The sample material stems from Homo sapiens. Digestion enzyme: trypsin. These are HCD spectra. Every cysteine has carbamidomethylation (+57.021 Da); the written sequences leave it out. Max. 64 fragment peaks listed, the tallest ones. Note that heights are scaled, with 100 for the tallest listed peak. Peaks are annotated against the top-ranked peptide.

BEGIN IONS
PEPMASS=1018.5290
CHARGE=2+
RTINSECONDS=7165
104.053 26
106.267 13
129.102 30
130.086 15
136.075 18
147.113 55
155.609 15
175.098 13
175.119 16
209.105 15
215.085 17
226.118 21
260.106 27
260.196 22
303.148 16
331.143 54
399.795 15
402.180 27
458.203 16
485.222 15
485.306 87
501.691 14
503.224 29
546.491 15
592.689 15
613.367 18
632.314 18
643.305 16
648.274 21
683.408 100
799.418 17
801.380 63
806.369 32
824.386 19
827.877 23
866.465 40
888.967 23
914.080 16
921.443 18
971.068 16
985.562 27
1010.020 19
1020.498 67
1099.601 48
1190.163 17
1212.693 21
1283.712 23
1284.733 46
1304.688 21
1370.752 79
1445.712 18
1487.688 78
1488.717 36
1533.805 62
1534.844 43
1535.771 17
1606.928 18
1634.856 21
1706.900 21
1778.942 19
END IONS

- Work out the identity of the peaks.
  147.11 (y1 +K), 260.20 (y2 +L), 485.31 (y4 +PQ), 683.41 (y6 +PT), 985.56 (y9 +SSK), 1099.60 (y10 +N), 1212.69 (y11 +L), 1283.71 (y12 +A), 1370.75 (y13 +S), 1533.81 (y14 +Y), 1634.86 (y15 +T), 888.97 (y17++ +AA), 260.11 (b3 +GAM), 331.14 (b4 +A), 402.18 (b5 +A), 503.22 (b6 +T), 129.10 (y1-H2O), 130.09 (y1-NH3), 485.22 (b6-H2O), 648.27 (b7-H2O), 303.15 (a4), 1010.02 (precursor-NH3++), 226.12 (int(PQ)), 104.05 (imm M), 136.08 (imm Y)

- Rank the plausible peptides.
  GAMAATYSALNSSKPTPQLK, very strong

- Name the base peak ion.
  m/z: 683.408 | Ion: y6 | Description: the last 6 residues (PTPQLK), charge 1+

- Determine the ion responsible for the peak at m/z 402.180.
  m/z 402.180 represents b5, namely the first 5 residues (GAMAA), charge 1+.